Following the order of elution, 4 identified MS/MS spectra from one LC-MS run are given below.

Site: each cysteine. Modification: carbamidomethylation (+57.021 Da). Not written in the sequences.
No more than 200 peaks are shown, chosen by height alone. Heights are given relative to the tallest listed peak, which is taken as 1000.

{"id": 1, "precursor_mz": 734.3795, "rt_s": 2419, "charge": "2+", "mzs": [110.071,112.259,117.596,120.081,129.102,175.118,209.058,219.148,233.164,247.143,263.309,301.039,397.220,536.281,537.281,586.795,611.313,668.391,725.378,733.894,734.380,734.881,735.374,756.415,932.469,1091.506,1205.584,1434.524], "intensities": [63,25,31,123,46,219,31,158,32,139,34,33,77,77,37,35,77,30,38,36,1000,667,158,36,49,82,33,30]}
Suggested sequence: VFLGEETRPYTR - very likely
Precursor mass error: -5.0 ppm | Bonds covered: 4 of 11 | Organism: Nitrospira moscoviensis | Residues the ladder does not order: V1-F2, L3-E6, T7-R8, P9-T11
Assigned peaks: y1 = 175.118, y4 = 536.281, y6^2 = 397.220, y10^2 = 611.313, b2 = 247.143, y9-NH3 = 1091.506, a2 = 219.148, prec-H2O^2 = 725.378, prec^2 = 734.380, immonium F = 120.081, y4 M+1 = 537.281, prec^2 M+1 = 734.881

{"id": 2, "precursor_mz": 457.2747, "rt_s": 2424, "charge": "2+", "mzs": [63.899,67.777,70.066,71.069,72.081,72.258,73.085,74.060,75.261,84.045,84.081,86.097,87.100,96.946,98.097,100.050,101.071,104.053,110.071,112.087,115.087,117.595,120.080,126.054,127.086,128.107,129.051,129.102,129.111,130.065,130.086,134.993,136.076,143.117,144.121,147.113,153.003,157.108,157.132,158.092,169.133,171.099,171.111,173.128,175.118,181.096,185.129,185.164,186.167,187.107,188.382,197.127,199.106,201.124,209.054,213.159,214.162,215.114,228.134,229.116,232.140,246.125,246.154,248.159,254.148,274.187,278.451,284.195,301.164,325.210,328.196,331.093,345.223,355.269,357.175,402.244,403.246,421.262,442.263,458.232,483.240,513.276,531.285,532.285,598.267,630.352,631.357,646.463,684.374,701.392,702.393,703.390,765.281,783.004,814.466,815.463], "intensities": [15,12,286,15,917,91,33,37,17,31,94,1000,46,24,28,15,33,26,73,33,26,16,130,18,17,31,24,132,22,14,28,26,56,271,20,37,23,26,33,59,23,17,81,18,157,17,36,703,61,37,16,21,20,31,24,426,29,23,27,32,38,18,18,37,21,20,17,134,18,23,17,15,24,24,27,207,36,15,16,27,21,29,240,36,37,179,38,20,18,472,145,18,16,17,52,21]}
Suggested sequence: VLAVEGLGR - near certain
Precursor mass error: -4.8 ppm | Bonds covered: 8 of 8 | Organism: Nitrospira moscoviensis | Residues the ladder does not order: none
Assigned peaks: y1 = 175.118, y2 = 232.140, y3 = 345.223, y4 = 402.244, y5 = 531.285, y6 = 630.352, y7 = 701.392, y8 = 814.466, b2 = 213.159, b3 = 284.195, y1-H2O = 157.108, y1-NH3 = 158.092, y2-NH3 = 215.114, y3-NH3 = 328.196, y5-H2O = 513.276, a2 = 185.164, int(AV-CO) = 143.117, int(LA-CO) = 157.132, int(AV) = 171.111, int(LA) = 185.129, int(VE-CO) = 201.124, int(GLG) = 228.134, int(VE) = 229.116, int(AVEG) = 357.175, immonium V = 72.081, immonium E-H2O = 84.045, immonium L/I = 86.097, immonium R-NH3 = 112.087, immonium R = 129.111, immonium V M+1 = 73.085, immonium L/I M+1 = 87.100, int(AV-CO) M+1 = 144.121, a2 M+1 = 186.167, b2 M+1 = 214.162, y4 M+1 = 403.246, y5 M+1 = 532.285, y6 M+1 = 631.357, y7 M+1 = 702.393, y7 M+2 = 703.390, y8 M+1 = 815.463

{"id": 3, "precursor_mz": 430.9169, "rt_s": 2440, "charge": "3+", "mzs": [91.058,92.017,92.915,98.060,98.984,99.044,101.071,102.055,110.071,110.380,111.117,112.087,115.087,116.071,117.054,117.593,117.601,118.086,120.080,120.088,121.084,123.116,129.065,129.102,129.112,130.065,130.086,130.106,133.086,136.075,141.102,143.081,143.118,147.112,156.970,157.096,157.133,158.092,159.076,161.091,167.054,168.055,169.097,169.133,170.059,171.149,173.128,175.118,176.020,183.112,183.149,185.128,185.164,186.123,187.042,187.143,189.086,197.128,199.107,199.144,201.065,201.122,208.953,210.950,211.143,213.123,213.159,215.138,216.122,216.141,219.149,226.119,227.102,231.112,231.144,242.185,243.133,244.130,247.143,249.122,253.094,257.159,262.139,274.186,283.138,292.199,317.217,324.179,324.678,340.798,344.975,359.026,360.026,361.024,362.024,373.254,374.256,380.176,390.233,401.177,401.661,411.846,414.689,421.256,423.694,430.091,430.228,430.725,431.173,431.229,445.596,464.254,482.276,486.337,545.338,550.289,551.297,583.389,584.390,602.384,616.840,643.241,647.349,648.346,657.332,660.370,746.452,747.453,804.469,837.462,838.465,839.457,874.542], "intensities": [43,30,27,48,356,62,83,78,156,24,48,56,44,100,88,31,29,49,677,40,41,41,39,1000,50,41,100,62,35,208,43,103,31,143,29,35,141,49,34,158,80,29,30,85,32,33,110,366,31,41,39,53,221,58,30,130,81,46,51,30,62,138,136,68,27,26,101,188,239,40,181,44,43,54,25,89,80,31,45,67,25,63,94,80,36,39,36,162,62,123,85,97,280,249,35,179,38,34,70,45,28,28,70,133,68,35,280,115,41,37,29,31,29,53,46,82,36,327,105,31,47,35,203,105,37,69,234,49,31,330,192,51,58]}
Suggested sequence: TSDIKYPLVVR - near certain
Precursor mass error: -4.2 ppm | Bonds covered: 8 of 10 | Organism: Nitrospira moscoviensis | Residues the ladder does not order: T1-S2, D3-I4
Assigned peaks: y1 = 175.118, y2 = 274.186, y3 = 373.254, y4 = 486.337, y5 = 583.389, y5^2 = 292.199, y6 = 746.452, y7 = 874.542, b2 = 189.086, y1-NH3 = 158.092, y2-NH3 = 257.159, a2 = 161.091, immonium R-NH3 = 112.087, immonium R = 129.112, immonium Y = 136.075, y3 M+1 = 374.256, y5 M+1 = 584.390, y6 M+1 = 747.453

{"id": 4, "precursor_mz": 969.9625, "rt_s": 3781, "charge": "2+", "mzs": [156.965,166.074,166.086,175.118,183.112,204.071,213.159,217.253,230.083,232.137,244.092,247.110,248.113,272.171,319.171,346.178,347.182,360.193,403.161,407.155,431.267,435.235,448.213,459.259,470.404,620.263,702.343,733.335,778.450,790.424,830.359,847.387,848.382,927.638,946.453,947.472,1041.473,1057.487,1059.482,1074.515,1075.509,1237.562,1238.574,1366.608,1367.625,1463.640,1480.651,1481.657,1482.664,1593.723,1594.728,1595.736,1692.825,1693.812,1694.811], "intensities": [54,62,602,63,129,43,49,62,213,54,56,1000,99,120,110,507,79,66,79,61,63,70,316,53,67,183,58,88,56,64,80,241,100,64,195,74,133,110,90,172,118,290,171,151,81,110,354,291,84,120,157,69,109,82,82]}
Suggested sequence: VM(ox)VINEYQVNLGDESGR - near certain
Precursor mass error: -2.5 ppm | Bonds covered: 14 of 16 | Organism: Nitrospira moscoviensis | Residues the ladder does not order: V1-M2, G12-D13
Assigned peaks: y1 = 175.118, y2 = 232.137, y3 = 319.171, y4 = 448.213, y6 = 620.263, y7 = 733.335, y8 = 847.387, y9 = 946.453, y10 = 1074.515, y11 = 1237.562, y12 = 1366.608, y13 = 1480.651, y14 = 1593.723, y15 = 1692.825, b2 = 247.110, b3 = 346.178, b4 = 459.259, b6 = 702.343, y8-NH3 = 830.359, y10-NH3 = 1057.487, y13-NH3 = 1463.640, b2-CH4SO = 183.112, a4 = 431.267, int(VI) = 213.159, int(NE) = 244.092, int(M(ox)VI) = 360.193, int(NEY) = 407.155, b2 M+1 = 248.113, b3 M+1 = 347.182, y10 M+1 = 1075.509, y11 M+1 = 1238.574, y13 M+1 = 1481.657, y13 M+2 = 1482.664, y14 M+1 = 1594.728, y14 M+2 = 1595.736

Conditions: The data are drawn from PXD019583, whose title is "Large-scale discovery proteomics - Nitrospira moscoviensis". Sample species: Nitrospira moscoviensis. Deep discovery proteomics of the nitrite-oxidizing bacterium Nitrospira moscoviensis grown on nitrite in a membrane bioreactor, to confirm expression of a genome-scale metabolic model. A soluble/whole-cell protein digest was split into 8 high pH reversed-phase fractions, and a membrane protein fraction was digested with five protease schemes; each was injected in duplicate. Experimental condition: run type: fraction series; strain: M-1; genome: NZ_CP011801.1; material: cells; medium: NOB mineral salts medium with nitrite; setting: membrane bioreactor, steady state; extract: soluble protein fraction, high pH reversed-phase fractionated; fraction: high pH fraction 4. Cleaved with trypsin. MS/MS acquired on Q Exactive.